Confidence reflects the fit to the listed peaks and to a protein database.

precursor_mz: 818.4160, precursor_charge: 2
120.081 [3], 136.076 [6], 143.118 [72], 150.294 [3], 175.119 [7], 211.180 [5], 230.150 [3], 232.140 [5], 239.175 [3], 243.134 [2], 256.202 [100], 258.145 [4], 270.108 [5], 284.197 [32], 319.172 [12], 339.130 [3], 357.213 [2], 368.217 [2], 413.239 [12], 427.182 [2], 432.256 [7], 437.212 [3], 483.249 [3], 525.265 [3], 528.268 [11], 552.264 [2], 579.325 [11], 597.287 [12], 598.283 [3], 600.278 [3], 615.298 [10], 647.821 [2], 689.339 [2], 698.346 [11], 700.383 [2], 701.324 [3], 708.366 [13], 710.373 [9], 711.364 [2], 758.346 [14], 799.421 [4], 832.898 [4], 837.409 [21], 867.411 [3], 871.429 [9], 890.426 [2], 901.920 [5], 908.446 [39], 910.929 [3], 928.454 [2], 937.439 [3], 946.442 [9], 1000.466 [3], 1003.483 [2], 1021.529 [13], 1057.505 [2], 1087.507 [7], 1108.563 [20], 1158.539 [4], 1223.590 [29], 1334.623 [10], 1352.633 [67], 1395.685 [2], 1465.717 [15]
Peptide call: (+57.02)-LLEDSLAEEFLSGR 0.80
Observed mass: 1634.817 Da
Marked peaks:
120.081 [3] imm F, 136.076 [6] unknown, 143.118 [72] a1, 150.294 [3] unknown, 175.119 [7] y1, 211.180 [5] unknown, 230.150 [3] unknown, 232.140 [5] y2, 239.175 [3] unknown, 243.134 [2] int. LE, 256.202 [100] a2, 258.145 [4] int. LSG, 270.108 [5] unknown, 284.197 [32] b2, 319.172 [12] y3, 339.130 [3] unknown, 357.213 [2] unknown, 368.217 [2] unknown, 413.239 [12] b3, 427.182 [2] unknown, 432.256 [7] y4, 437.212 [3] unknown, 483.249 [3] unknown, 525.265 [3] unknown, 528.268 [11] b4, 552.264 [2] unknown, 579.325 [11] y5, 597.287 [12] b5-18, 598.283 [3] unknown, 600.278 [3] unknown, 615.298 [10] b5, 647.821 [2] unknown, 689.339 [2] unknown, 698.346 [11] unknown, 700.383 [2] unknown, 701.324 [3] unknown, 708.366 [13] y6, 710.373 [9] b6-18, 711.364 [2] unknown, 758.346 [14] unknown, 799.421 [4] b7, 832.898 [4] unknown, 837.409 [21] y7, 867.411 [3] unknown, 871.429 [9] unknown, 890.426 [2] unknown, 901.920 [5] unknown, 908.446 [39] y8, 910.929 [3] unknown, 928.454 [2] b8, 937.439 [3] unknown, 946.442 [9] unknown, 1000.466 [3] unknown, 1003.483 [2] unknown, 1021.529 [13] y9, 1057.505 [2] b9, 1087.507 [7] unknown, 1108.563 [20] y10, 1158.539 [4] unknown, 1223.590 [29] y11, 1334.623 [10] y12-18, 1352.633 [67] y12, 1395.685 [2] unknown, 1465.717 [15] y13

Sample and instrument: The digesting enzyme was trypsin. For these measurements the instrument was Q Exactive and fragmentation was done by HCD.